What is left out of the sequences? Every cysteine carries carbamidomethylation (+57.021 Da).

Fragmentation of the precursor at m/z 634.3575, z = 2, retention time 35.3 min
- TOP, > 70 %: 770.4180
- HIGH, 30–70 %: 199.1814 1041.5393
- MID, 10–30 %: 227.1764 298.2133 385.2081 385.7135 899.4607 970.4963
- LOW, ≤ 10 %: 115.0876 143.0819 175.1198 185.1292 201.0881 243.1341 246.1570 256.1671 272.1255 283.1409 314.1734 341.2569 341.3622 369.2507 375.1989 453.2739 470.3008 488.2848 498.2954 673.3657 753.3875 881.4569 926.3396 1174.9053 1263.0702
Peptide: LIAAEPGQIEAR
P(correct): 99%
Alternative assignments: n/a
Mods: none; Molecular formula: C55H94N16O18; Theoretical neutral mass: 1266.6932 Da; Explained intensity: 98%; Protein: Beta-1,3-galactosyltransferase 2 (B3GALT2, O43825); Protein positions: 156-167; Organism: Homo sapiens; Neutral mass: 1266.700 Da; Residues the ladder does not order: G7-Q8
Ion assignments:
175.1198 y1
246.1570 y2
375.1989 y3
488.2848 y4
673.3657 y6
770.4180 y7
385.7135 y7^2+
899.4607 y8
970.4963 y9
1041.5393 y10
227.1764 b2
298.2133 b3
369.2507 b4
498.2954 b5
753.3875 y7-NH3
881.4569 y8-H2O
199.1814 a2
341.2569 a4
470.3008 a5
115.0876 int(AA-CO)
143.0819 int(AA)
185.1292 int(IA)
201.0881 int(AE)
243.1341 int(IE)
256.1671 int(IAA)
272.1255 int(AAE)
283.1409 int(PGQ)
314.1734 int(IEA)
385.2081 int(IAAE)

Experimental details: The sample analysed here came from Homo sapiens. Peptides were fragmented with HCD.